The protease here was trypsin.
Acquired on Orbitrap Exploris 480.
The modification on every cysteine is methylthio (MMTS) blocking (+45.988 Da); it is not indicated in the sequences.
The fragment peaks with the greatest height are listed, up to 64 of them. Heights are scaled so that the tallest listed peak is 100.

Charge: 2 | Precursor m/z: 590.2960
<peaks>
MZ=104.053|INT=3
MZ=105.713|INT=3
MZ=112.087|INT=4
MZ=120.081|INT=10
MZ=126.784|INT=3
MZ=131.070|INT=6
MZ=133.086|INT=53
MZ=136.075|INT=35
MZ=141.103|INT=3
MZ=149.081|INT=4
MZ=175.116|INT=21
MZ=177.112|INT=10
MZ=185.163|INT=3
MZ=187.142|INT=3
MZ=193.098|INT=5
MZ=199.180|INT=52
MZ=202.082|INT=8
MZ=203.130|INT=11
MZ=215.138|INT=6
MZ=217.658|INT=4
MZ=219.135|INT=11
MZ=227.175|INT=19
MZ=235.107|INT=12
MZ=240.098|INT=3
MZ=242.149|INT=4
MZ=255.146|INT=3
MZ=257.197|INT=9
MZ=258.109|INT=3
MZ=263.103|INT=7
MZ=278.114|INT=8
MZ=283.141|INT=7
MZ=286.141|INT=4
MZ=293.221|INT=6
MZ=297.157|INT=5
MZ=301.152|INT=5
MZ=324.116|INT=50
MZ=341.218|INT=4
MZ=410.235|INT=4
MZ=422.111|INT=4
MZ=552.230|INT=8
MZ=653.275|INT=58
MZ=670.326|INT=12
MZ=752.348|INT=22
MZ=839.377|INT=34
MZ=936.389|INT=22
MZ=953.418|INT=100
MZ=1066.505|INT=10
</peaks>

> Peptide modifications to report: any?
No, nothing to report.

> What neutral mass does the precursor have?
The calculation (m/z − 1.00728) × 2 returns 1178.577 Da.

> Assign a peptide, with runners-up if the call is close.
LLNSVTLDCR [0.99]

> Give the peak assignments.
112.087 Imm-R-NH3; 175.116 y1; 199.180 a2; 202.082 int NS; 215.138 int TL; 227.175 b2; 283.141 int NSV-H2O; 301.152 int NSV; 324.116 y2; 341.218 b3; 410.235 b4-H2O; 422.111 y3-NH3; 552.230 y4; 653.275 y5; 752.348 y6; 839.377 y7; 936.389 y8-NH3; 953.418 y8; 1066.505 y9

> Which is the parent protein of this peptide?
Zona pellucida sperm-binding protein 3 (EOD39_13615, A0A444UI73, Acipenser ruthenus), residues 62 to 71 (shared; other genes: 4).

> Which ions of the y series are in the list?
y1, y2, y4, y5, y6, y7, y8 and y9.